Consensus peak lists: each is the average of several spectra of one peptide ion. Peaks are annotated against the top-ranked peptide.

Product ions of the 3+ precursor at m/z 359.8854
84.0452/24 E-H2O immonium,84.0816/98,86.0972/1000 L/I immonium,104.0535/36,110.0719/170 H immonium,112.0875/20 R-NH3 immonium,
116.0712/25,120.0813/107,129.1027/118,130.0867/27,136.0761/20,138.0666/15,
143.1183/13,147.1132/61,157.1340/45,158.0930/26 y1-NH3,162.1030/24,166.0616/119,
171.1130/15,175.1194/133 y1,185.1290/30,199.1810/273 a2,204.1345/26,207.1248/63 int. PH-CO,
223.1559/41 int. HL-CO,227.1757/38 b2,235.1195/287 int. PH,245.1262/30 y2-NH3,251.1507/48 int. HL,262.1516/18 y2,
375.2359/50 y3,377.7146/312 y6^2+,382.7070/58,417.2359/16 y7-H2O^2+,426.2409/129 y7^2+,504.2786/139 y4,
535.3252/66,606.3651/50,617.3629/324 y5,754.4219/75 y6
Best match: LLPHLEISR [0.99]
PTMs: none
Calculated mass: 1076.6342 Da
Intensity explained: 77%
Protein match: 5-amino-6-(5-phospho-D-ribitylamino)uracil phosphatase YigB (yigB, P0ADP0)
Organism: Escherichia coli
Stretches of unproven order: none

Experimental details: Sample source (organism): Escherichia coli. Precursor fragmentation: HCD.